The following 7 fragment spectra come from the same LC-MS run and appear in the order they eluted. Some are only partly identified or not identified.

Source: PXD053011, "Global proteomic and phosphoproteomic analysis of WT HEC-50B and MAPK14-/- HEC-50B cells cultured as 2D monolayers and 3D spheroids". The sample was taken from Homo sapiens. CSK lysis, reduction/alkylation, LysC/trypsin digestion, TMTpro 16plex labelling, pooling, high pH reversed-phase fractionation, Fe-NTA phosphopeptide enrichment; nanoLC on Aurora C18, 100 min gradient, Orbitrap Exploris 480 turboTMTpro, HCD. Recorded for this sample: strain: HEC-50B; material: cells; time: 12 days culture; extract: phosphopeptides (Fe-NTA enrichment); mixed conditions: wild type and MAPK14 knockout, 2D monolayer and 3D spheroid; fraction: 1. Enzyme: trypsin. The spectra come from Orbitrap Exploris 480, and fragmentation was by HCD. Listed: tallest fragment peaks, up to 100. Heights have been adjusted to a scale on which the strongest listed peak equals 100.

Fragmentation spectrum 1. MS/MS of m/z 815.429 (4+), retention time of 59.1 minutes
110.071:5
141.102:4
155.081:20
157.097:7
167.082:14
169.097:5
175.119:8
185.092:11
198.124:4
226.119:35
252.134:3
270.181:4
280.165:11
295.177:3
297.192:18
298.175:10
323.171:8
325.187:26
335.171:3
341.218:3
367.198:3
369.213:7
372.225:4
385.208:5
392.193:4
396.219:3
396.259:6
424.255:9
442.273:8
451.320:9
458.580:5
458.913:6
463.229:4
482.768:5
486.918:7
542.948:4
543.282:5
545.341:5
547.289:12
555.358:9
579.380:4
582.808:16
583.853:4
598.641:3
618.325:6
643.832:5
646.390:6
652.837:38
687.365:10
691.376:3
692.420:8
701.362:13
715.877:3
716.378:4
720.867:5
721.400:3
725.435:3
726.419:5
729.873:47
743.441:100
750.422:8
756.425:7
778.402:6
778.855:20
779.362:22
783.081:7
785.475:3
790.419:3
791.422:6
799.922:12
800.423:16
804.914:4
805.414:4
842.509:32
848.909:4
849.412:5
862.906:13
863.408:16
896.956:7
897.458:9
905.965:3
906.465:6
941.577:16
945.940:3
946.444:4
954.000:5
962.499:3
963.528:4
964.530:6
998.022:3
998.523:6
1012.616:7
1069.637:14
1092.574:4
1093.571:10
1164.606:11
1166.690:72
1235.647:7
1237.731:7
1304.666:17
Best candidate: (+304.21)-HLHSGQEAAS(+79.97)PGPAPSLAPGAVVPTSVIAR [99%]
Calculated monoisotopic mass: 3257.6883 Da; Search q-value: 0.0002; From protein: Tight junction-associated protein 1 (TJAP1, Q5JTD0); Order not shown by the fragments: S4-Q6, S10-G12, P13-A14, P15-L17, S26-A29
Peaks accounted for:
110.071,imm(H)
141.102,int PA-CO
155.081,int PG
157.097,int PS-CO
167.082,int PS-H2O
169.097,int PA
175.119,y1
185.092,int PS
226.119,int GPA
252.134,int PGP
270.181,int AVV
280.165,int PSL-H2O
298.175,int PSL
323.171,int PGPA
325.187,int PGAV
369.213,int APSL
372.225,y7²⁺
385.208,int VPTS
424.255,int PGAVV
442.273,b1
482.768,b6²⁺
545.341,y5
547.289,b7²⁺
555.358,b2
582.808,b8²⁺
583.853,y12²⁺
618.325,b9²⁺
646.390,y6
652.837,b10-H3PO4²⁺
692.420,b3
701.362,b11-H3PO4²⁺
725.435,y7-H2O
726.419,y7-NH3
729.873,b12-H3PO4²⁺
743.441,y7
778.402,b13-H3PO4²⁺
778.855,b12²⁺
779.362,b12²⁺ iso1
842.509,y8
862.906,b14²⁺
863.408,b14²⁺ iso1
905.965,b16-H3PO4²⁺
906.465,b16-H3PO4²⁺ iso1
941.577,y9
945.940,b16-H2O²⁺
946.444,b16-NH3²⁺
962.499,b17-H3PO4²⁺
964.530,b6
998.022,b18-H3PO4²⁺
998.523,b18-H3PO4²⁺ iso1
1012.616,y10
1069.637,y11
1093.571,b7
1164.606,b8
1166.690,y12
1235.647,b9
1237.731,y13
1304.666,b10-H3PO4

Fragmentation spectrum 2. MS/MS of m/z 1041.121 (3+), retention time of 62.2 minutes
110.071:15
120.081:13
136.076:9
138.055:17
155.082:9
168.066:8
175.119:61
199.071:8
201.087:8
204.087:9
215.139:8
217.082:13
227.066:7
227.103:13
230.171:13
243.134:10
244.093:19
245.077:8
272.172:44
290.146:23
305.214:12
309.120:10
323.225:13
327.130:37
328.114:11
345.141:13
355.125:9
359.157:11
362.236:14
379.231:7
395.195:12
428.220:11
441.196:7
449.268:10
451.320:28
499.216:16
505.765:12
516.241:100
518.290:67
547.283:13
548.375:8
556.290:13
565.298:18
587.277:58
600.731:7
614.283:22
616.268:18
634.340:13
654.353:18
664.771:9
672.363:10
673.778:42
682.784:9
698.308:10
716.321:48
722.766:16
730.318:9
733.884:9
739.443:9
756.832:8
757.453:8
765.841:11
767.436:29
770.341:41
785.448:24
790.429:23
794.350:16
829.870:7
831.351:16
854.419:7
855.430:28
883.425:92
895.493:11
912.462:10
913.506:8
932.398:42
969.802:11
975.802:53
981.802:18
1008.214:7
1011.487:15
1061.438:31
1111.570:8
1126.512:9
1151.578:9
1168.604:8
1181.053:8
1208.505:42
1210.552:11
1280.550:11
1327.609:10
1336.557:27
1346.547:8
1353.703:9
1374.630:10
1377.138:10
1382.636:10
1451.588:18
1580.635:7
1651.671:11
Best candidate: (+304.21)-MESHS(+79.97)EDEDLAGAVGGLGWNSRS(+79.97)PR [65%] or (+304.21)-MES(+79.97)HSEDEDLAGAVGGLGWNSRS(+79.97)PR [25%] or (+304.21)-MESHS(+79.97)EDEDLAGAVGGLGWNS(+79.97)RSPR [10%]
The peaks do not settle the modification site.
From protein: Protein HEXIM2 (HEXIM2, Q96MH2)
Peaks accounted for under the best match:
110.071,imm(H)
175.119,y1
272.172,y2
305.214,whole tag
395.195,b4²⁺
547.283,b2-H2O
556.290,y10-H3PO4²⁺
565.298,b2
600.731,b7²⁺
616.268,b8-H3PO4²⁺
634.340,y12-H3PO4²⁺
673.778,b9-H3PO4²⁺
722.766,b9²⁺
730.318,b10-H3PO4²⁺
733.884,y15-H3PO4²⁺
765.841,b11-H3PO4²⁺
790.429,y16-H3PO4²⁺
794.350,b12-H3PO4²⁺
829.870,b13-H3PO4²⁺
912.462,y18-H3PO4²⁺
1111.570,y10-H3PO4
1168.604,y11-H3PO4
1346.547,b9-H3PO4
Probable co-eluting peptide: (+304.21)-GSS(+79.97)PGIQDTLEAEDGAFETDEAPEDR, charge 3, m/z 1040.79; its peaks: y2 290.146, b2 449.268, y4 516.241, y5 587.277, y6 716.321, b5 770.341, y7 831.351, b6 883.425, y8 932.398, b7 1011.487, y9 1061.438, b8 1126.512, y10 1208.505, y12 1336.557, y13 1451.588, y14 1580.635, y15 1651.671

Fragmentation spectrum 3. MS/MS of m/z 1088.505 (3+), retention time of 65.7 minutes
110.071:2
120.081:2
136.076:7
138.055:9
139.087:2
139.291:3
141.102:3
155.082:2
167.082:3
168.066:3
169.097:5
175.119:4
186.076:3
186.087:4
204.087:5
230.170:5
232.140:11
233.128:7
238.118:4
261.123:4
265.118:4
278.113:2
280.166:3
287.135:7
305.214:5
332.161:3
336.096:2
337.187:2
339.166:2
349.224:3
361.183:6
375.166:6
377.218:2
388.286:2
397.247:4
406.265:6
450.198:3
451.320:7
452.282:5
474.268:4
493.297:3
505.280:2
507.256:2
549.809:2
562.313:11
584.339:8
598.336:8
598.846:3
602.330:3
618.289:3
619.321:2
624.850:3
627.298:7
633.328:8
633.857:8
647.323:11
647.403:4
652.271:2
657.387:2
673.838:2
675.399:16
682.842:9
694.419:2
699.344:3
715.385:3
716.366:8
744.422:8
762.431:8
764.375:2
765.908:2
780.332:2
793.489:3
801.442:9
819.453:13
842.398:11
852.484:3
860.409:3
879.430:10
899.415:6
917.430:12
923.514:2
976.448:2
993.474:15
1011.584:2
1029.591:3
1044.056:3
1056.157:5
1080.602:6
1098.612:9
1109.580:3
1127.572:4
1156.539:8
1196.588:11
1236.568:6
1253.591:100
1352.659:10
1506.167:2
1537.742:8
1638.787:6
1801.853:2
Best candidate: (+304.21)-TSS(+79.97)ISGPLS(+79.97)PAYTGQVPYNYNQLEGR [90%] or (+304.21)-TS(+79.97)SISGPLS(+79.97)PAYTGQVPYNYNQLEGR [5%]
The peaks do not settle the modification site.
Calculated monoisotopic mass: 3262.4909 Da; From protein: Isoform 2 of Spectrin beta chain, non-erythrocytic 1 (SPTBN1, Q01082-3); Order not shown by the fragments: S3-S5, P7-L8, S9-A11, G14-Q15
Peaks accounted for under the best match:
136.076,imm(Y)
141.102,int PA-CO
155.082,int GP
169.097,int PA
175.119,y1
186.087,int GQ
232.140,y2
233.128,int PY-CO
261.123,int PY
265.118,int YT
278.113,int YN
287.135,int TGQ
305.214,whole tag
332.161,int PAY
336.096,int S(+79.97)PA
361.183,y3
375.166,int PYN
406.265,b1
450.198,int YTGQ
474.268,y4
493.297,b2
562.313,b3-H3PO4
602.330,y5
618.289,y10-H2O²⁺
627.298,y10²⁺
652.271,int PYNYN
675.399,b4-H3PO4
699.344,y6-NH3
716.366,y6
762.431,b5-H3PO4
780.332,int PYNYNQ
819.453,b6-H3PO4
842.398,b5-H2O
860.409,b5
879.430,y7
899.415,b6-H2O
917.430,b6
976.448,y8-NH3
993.474,y8
1029.591,b8-H3PO4
1127.572,b8
1156.539,y9
1196.588,b9-H3PO4
1236.568,y10-NH3
1253.591,y10
1352.659,y11
1537.742,y13
1638.787,y14
1801.853,y15

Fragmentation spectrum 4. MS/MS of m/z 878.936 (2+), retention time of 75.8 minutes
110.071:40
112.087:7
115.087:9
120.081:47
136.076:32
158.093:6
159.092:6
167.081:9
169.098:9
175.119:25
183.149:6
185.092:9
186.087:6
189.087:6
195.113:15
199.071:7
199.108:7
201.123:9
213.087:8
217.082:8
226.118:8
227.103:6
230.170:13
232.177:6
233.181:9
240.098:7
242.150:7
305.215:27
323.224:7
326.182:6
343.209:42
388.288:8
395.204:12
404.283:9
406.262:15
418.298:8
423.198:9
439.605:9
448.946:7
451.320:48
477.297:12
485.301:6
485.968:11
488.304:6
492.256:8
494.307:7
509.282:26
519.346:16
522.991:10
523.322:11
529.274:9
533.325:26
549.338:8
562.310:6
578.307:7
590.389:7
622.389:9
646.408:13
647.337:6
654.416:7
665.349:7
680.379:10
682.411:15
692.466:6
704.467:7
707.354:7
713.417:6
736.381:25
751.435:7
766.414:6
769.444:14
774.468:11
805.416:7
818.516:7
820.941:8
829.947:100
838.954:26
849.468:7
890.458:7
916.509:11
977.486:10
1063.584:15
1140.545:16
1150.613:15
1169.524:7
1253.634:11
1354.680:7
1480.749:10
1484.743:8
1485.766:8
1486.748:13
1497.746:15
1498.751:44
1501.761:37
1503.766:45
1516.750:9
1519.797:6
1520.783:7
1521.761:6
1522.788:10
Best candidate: (+304.21)-TLYSFFSPS(+79.97)PAR [99%]
Calculated monoisotopic mass: 1755.8558 Da; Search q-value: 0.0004; From protein: Uracil-DNA glycosylase (UNG, P13051); Order not shown by the fragments: P8-S9, P10-A11
Peaks accounted for:
112.087,imm(R-NH3)
120.081,imm(F)
136.076,imm(Y)
158.093,y1-NH3
175.119,y1
305.215,whole tag
326.182,y3-NH3
343.209,y3
406.262,b1
509.282,y5-H3PO4
519.346,b2
654.416,a3
682.411,b3
751.435,b4-H2O
769.444,b4
829.947,precursor-H3PO4²⁺
890.458,y8-H3PO4
916.509,b5
977.486,y9-H3PO4
1063.584,b6
1140.545,y10-H3PO4
1150.613,b7
1253.634,y11-H3PO4

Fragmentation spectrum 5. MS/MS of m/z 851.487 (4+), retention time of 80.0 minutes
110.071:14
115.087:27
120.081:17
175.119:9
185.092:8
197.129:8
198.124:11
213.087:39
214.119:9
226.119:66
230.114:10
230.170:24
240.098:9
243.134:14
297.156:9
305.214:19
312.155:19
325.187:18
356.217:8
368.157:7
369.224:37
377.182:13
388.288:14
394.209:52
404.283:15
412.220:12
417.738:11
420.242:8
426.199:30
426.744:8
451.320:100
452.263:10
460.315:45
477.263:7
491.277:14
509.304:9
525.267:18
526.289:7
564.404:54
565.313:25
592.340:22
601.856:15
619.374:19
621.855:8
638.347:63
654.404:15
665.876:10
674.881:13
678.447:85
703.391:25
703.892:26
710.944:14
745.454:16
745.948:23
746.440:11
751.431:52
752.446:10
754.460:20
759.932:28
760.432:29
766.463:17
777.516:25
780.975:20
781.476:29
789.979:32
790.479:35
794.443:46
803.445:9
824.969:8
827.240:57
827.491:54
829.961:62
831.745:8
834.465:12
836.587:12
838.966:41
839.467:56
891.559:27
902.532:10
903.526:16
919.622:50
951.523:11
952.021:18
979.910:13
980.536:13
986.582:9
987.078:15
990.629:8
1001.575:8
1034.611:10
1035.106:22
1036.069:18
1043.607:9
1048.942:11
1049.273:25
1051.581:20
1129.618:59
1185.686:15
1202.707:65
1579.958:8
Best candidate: (+304.21)-VK(+304.21)T(+79.97)PSFGISAPQVSIPDVNVNLK(+304.21) [99%]
Calculated monoisotopic mass: 3401.9145 Da; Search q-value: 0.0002; From protein: Neuroblast differentiation-associated protein AHNAK (AHNAK, Q09666); Order not shown by the fragments: P4-F6, P11-Q12, V13-I15, P16-D17
Peaks accounted for:
120.081,imm(F)
185.092,int PS
198.124,int PQ-CO
213.087,int PD
214.119,int VN
226.119,int PQ
297.156,int APQ
305.214,whole tag
312.155,int PDV
325.187,int PQV
404.283,b1
412.220,int PQVS
426.199,int PDVN
451.320,y1
460.315,b3-H3PO4²⁺
509.304,b3²⁺
525.267,int PDVNV
564.404,y2
592.340,b5-H2O²⁺
601.856,y8²⁺
654.404,b7-H3PO4²⁺
665.876,b6-H2O²⁺
674.881,b6²⁺
678.447,y3
703.391,b7²⁺
703.892,b7²⁺ iso1
710.944,b8-H3PO4²⁺
754.460,b9-H3PO4²⁺
759.932,b8²⁺
760.432,b8²⁺ iso1
777.516,y4
789.979,b10-H3PO4²⁺
790.479,b10-H3PO4²⁺ iso1
794.443,b9-H2O²⁺
803.445,b9²⁺
829.961,b10-H2O²⁺
836.587,b2
838.966,b10²⁺
839.467,b10²⁺ iso1
891.559,y5
902.532,b12-H3PO4²⁺
919.622,b3-H3PO4
951.523,b12²⁺
952.021,b12²⁺ iso1
990.629,y6
1036.069,b14-NH3²⁺
1185.686,y8-NH3
1202.707,y8

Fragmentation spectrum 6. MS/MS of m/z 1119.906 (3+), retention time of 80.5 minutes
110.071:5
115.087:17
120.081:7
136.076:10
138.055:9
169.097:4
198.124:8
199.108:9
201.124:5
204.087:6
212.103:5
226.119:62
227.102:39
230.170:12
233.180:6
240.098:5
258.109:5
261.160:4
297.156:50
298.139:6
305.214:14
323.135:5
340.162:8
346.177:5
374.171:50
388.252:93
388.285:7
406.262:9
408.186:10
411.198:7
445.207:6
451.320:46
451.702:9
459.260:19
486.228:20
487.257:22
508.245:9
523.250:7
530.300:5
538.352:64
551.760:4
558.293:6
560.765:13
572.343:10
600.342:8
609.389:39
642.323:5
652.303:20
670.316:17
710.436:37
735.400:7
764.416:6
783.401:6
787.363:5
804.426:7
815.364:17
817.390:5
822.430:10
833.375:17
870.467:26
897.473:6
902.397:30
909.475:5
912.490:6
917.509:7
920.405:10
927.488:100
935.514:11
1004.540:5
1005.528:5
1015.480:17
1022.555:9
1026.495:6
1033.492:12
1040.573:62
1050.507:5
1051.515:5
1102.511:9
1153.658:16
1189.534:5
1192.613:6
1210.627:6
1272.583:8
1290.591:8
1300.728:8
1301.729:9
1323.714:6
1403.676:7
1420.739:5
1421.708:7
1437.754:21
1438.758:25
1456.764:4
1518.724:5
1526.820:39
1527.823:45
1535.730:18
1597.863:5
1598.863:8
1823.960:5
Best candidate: (+304.21)-T(+79.97)PSYSISSTLNPQAPEFILGC(+57.02)TASK(+304.21) [99%]
Calculated monoisotopic mass: 3356.6861 Da; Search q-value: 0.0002; From protein: Ubiquitin carboxyl-terminal hydrolase 10 (USP10, Q14694); Order not shown by the fragments: P2-S3, S7-N11, P12-Q13, P15-E16
Peaks accounted for:
120.081,imm(F)
136.076,imm(Y)
169.097,int AP
198.124,int PQ-CO
199.108,int PE-CO
201.124,int SI
212.103,int NP
226.119,int PQ
227.102,int PE
261.160,int FI
297.156,int PQA
298.139,int APE
305.214,whole tag
340.162,int NPQ
374.171,int PEF
411.198,int NPQA
445.207,int APEF
451.320,y1
486.228,b1
487.257,int PEFI
523.250,int PQAPE
538.352,y2
600.342,int PEFIL
609.389,y3
642.323,a3
652.303,b3-H2O
670.316,b3
710.436,y4
735.400,b4-H3PO4
815.364,b4-H2O
822.430,b5-H3PO4
833.375,b4
870.467,y5
902.397,b5-H2O
909.475,y6-H2O
920.405,b5
927.488,y6
935.514,b6-H3PO4
1015.480,b6-H2O
1022.555,b7-H3PO4
1033.492,b6
1040.573,y7
1102.511,b7-H2O
1153.658,y8
1210.627,b9-H3PO4
1290.591,b9-H2O
1300.728,y9
1301.729,y9 iso1
1323.714,b10-H3PO4
1403.676,b10-H2O
1437.754,b11-H3PO4
1438.758,b11-H3PO4 iso1
1526.820,y11
1527.823,y11 iso1
1535.730,b11
1597.863,y12
1598.863,y12 iso1

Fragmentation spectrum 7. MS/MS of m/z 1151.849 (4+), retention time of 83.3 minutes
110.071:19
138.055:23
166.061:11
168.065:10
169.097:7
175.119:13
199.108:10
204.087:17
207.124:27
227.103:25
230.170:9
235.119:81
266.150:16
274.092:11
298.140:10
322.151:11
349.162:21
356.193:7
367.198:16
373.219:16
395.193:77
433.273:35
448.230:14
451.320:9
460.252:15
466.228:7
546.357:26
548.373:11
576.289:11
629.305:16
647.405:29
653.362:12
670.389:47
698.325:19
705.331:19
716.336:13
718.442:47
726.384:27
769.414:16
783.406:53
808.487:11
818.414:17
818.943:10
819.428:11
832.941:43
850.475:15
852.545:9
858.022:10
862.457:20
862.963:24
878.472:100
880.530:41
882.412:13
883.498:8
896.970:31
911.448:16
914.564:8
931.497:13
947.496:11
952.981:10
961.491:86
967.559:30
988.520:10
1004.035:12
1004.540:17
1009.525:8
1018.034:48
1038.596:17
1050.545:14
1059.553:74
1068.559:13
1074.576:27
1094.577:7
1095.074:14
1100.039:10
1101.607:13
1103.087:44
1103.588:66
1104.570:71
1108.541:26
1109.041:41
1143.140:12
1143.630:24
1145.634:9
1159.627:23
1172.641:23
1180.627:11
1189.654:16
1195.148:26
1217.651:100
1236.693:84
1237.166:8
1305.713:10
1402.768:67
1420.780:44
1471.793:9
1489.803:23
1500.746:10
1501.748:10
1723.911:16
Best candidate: (+304.21)-QLTAC(+57.02)PELPHNVQEILGLAPPAEPHSPS(+79.97)PTASPLPLSPTR [50%] or (+304.21)-QLTAC(+57.02)PELPHNVQEILGLAPPAEPHS(+79.97)PSPTASPLPLSPTR [45%]
The peaks do not settle the modification site.
From protein: TBC1 domain family member 17 (TBC1D17, Q9HA65)
Peaks accounted for under the best match:
110.071,imm(H)
169.097,int AP
175.119,y1
199.108,int PT
207.124,int PH-CO
227.103,int PE
235.119,int PH
266.150,int APP
298.140,int PAE
322.151,int PHS
349.162,int PHN
356.193,y3-NH3
373.219,y3
395.193,int PPAE
433.273,b1
448.230,int PHNV
460.252,y4
546.357,b2
576.289,int PHNVQ
629.305,int PPAEPH
647.405,b3
653.362,y6-NH3
670.389,y6
705.331,int PHNVQE
718.442,b4
726.384,b10²⁺
783.406,b11²⁺
832.941,b12²⁺
850.475,a5
862.457,y17-H3PO4²⁺
862.963,y17-H3PO4²⁺ iso1
878.472,b5
880.530,y8
896.970,b13²⁺
911.448,y17²⁺
952.981,b14-NH3²⁺
961.491,b14²⁺
967.559,y9
1009.525,b15-NH3²⁺
1018.034,b15²⁺
1038.596,y10
1059.553,y21-H3PO4²⁺
1074.576,b16²⁺
1094.577,b17-NH3²⁺
1095.074,y22-H3PO4²⁺
1103.087,b17²⁺
1103.588,b17²⁺ iso1
1104.570,b7
1108.541,y21²⁺
1109.041,y21²⁺ iso1
1159.627,b18²⁺
1189.654,a8
1195.148,b19²⁺
1217.651,b8
1236.693,y12
1305.713,y13-H3PO4
1402.768,y14-H3PO4
1489.803,y15-H3PO4
1500.746,y14
1501.748,y14 iso1
1723.911,y17-H3PO4